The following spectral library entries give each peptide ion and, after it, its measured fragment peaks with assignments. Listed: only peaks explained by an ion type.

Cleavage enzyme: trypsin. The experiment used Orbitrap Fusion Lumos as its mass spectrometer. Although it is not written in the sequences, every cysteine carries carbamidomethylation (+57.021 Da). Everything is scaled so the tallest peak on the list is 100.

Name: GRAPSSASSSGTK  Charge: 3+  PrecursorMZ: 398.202
129.102, Intensität 42 = y1-H2O
131.082, Intensität 10 = internal SA-CO
147.076, Intensität 7 = internal SS-CO
147.112, Intensität 21 = y1
159.076, Intensität 8 = internal SA
175.071, Intensität 7 = internal SS
197.103, Intensität 11 = b2-NH3
214.129, Intensität 17 = b2
230.150, Intensität 4 = y2-H2O
231.121, Intensität 4 = y5-H2O++
248.160, Intensität 10 = y2
257.171, Intensität 15 = a3
269.640, Intensität 5 = b6-H2O++
285.168, Intensität 62 = b3
305.181, Intensität 19 = y3
374.204, Intensität 8 = y4-H2O
392.213, Intensität 36 = y4
441.256, Intensität 18 = a5
451.240, Intensität 33 = b5-H2O
461.232, Intensität 9 = y5-H2O
469.252, Intensität 42 = b5
479.245, Intensität 44 = y5
528.289, Intensität 34 = a6
538.273, Intensität 47 = b6-H2O
548.266, Intensität 10 = y6-H2O
556.282, Intensität 40 = b6
566.277, Intensität 100 = y6
599.322, Intensität 28 = a7
619.301, Intensität 7 = y7-H2O
627.319, Intensität 11 = b7
637.314, Intensität 21 = y7
724.344, Intensität 9 = y8
Posterior probability: 99%

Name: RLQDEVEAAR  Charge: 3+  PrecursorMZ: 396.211
112.087, Intensität 3 = imm(R-NH3)
157.109, Intensität 3 = y1-H2O
158.093, Intensität 11 = y1-NH3
173.092, Intensität 2 = internal EA-CO
175.119, Intensität 29 = y1
201.087, Intensität 3 = internal EA
217.083, Intensität 2 = internal DE-CO
227.067, Intensität 2 = internal DE-H2O
229.129, Intensität 10 = y2-NH3
242.198, Intensität 5 = a2
245.077, Intensität 4 = internal DE
246.156, Intensität 12 = y2
253.167, Intensität 3 = b2-NH3
270.193, Intensität 16 = b2
300.165, Intensität 5 = y3-NH3
317.194, Intensität 33 = y3
370.257, Intensität 4 = a3
381.225, Intensität 3 = b3-NH3
398.252, Intensität 17 = b3
428.226, Intensität 15 = y4-H2O
446.237, Intensität 74 = y4
496.253, Intensität 16 = b4-NH3
513.279, Intensität 100 = b4
545.304, Intensität 24 = y5
614.326, Intensität 32 = a5
624.311, Intensität 2 = b5-H2O
625.296, Intensität 6 = b5-NH3
642.321, Intensität 79 = b5
656.336, Intensität 3 = y6-H2O
674.344, Intensität 3 = y6
713.394, Intensität 8 = a6
741.392, Intensität 6 = b6
Posterior probability: 99%

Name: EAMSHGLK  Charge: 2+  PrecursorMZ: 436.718
102.055, Intensität 19 = a1
104.053, Intensität 52 = imm(M)
110.071, Intensität 41 = imm(H)
129.102, Intensität 100 = y1-H2O
130.086, Intensität 45 = y1-NH3
147.113, Intensität 60 = y1
173.092, Intensität 48 = a2
183.077, Intensität 19 = b2-H2O
195.088, Intensität 23 = internal HG
197.104, Intensität 8 = internal SH-CO
201.087, Intensität 16 = b2
225.099, Intensität 32 = internal SH
260.198, Intensität 9 = y2
271.159, Intensität 12 = y5++
282.120, Intensität 26 = internal SHG
308.172, Intensität 13 = internal HGL
314.118, Intensität 10 = b3-H2O
317.219, Intensität 61 = y3
395.206, Intensität 19 = internal SHGL
413.162, Intensität 16 = internal MSHG
454.279, Intensität 47 = y4
523.299, Intensität 11 = y5-H2O
538.209, Intensität 23 = b5-H2O
541.311, Intensität 100 = y5
595.233, Intensität 56 = b6-H2O
672.351, Intensität 92 = y6
708.319, Intensität 14 = b7-H2O
743.384, Intensität 49 = y7
Posterior probability: 99%

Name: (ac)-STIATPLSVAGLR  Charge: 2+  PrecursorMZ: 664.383
173.092, Intensität 2 = internal AT
175.119, Intensität 5 = y1
183.149, Intensität 2 = internal PL-CO
185.128, Intensität 1 = internal IA
187.144, Intensität 5 = internal TI-CO
211.144, Intensität 1 = internal PL
213.087, Intensität 15 = b2-H2O
215.139, Intensität 5 = internal TI
231.097, Intensität 9 = b2
280.166, Intensität 8 = internal PLS-H2O
286.176, Intensität 2 = internal TIA
298.177, Intensität 7 = internal PLS
316.187, Intensität 10 = a3
326.172, Intensität 16 = b3-H2O
344.182, Intensität 29 = b3
345.227, Intensität 2 = y3
399.234, Intensität 2 = y4-NH3
415.219, Intensität 13 = b4
416.263, Intensität 3 = y4
515.331, Intensität 3 = y5
516.268, Intensität 3 = b5
602.363, Intensität 10 = y6
715.447, Intensität 6 = y7
794.488, Intensität 2 = y8-H2O
795.473, Intensität 3 = y8-NH3
812.497, Intensität 100 = y8
895.539, Intensität 5 = y9-H2O
896.525, Intensität 1 = y9-NH3
913.547, Intensität 42 = y9
966.577, Intensität 37 = y10-H2O
984.585, Intensität 57 = y10
1079.658, Intensität 2 = y11-H2O
1097.668, Intensität 3 = y11
Posterior probability: 99%

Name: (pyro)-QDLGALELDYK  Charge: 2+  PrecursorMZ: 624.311
129.102, Intensität 15 = y1-H2O
130.086, Intensität 6 = y1-NH3
136.075, Intensität 15 = imm(Y)
147.112, Intensität 20 = y1
157.133, Intensität 5 = internal AL-CO
171.112, Intensität 6 = internal LG
185.128, Intensität 7 = internal AL
201.123, Intensität 7 = internal DL-CO
215.139, Intensität 7 = internal LE-CO
229.118, Intensität 4 = internal DL
242.149, Intensität 7 = internal LGA
243.134, Intensität 16 = internal LE
292.166, Intensität 4 = y2-H2O
310.176, Intensität 64 = y2
312.155, Intensität 20 = a3
314.171, Intensität 4 = internal ALE
340.150, Intensität 76 = b3
358.160, Intensität 10 = internal ELD
369.177, Intensität 7 = a4
371.193, Intensität 6 = internal GALE
379.160, Intensität 6 = b4-H2O
397.172, Intensität 100 = b4
425.203, Intensität 26 = y3
440.214, Intensität 8 = a5
450.197, Intensität 4 = b5-H2O
468.209, Intensität 34 = b5
471.244, Intensität 8 = internal LELD
521.223, Intensität 3 = internal ELDY
538.287, Intensität 38 = y4
581.293, Intensität 3 = b6
649.315, Intensität 12 = y5-H2O
667.329, Intensität 56 = y5
780.413, Intensität 74 = y6
851.455, Intensität 28 = y7
908.470, Intensität 54 = y8
Posterior probability: 99%